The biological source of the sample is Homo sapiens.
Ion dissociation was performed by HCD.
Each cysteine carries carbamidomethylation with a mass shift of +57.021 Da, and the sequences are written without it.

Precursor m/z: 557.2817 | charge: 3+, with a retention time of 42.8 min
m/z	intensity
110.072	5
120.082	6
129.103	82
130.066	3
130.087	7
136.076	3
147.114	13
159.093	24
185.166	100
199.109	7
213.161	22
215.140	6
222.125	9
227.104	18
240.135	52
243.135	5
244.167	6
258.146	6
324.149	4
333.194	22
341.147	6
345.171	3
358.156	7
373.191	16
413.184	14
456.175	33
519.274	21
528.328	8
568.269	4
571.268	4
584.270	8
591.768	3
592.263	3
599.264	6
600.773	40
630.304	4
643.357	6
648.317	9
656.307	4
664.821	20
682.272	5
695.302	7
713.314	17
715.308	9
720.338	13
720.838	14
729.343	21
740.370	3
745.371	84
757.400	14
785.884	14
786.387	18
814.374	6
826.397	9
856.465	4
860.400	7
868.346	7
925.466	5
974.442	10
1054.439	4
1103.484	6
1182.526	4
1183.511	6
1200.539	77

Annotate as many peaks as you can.
185.166 = a2, 745.371 = y5, 129.103 = y1-H2O, 1200.539 = y9, 240.135 = internal-EK-H2O, 600.773 = y9++, 456.175 = internal-PEND, 159.093 = immonium W, 213.161 = b2, 333.194 = y2, 729.343 = y11++, 519.274 = y3, 664.821 = y10++, 786.387 = y12++ iso1, 227.104 = internal-PE, 373.191 = y5++, 720.838 = y11-H2O++ iso1, 413.184 = internal-PEW, 785.884 = y12++, 720.338 = y11-H2O++, 147.114 = y1, 974.442 = y7, 648.317 = y4, 199.109 = internal-PE-CO, 130.087 = y1-NH3, 860.400 = y6, 215.140 = internal-IE-CO, 1103.484 = y8, 258.146 = internal-EK, 1183.511 = y9-NH3, 341.147 = internal-PEN, 599.264 = internal-PEWW, 243.135 = internal-IE, 682.272 = internal-PENDPE, 925.466 = b8, 1182.526 = y9-H2O, 630.304 = y4-H2O, 656.307 = y10-NH3++, 592.263 = y9-NH3++, 591.768 = y9-H2O++

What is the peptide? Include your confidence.
1) VIEKPENDPEWWK: confident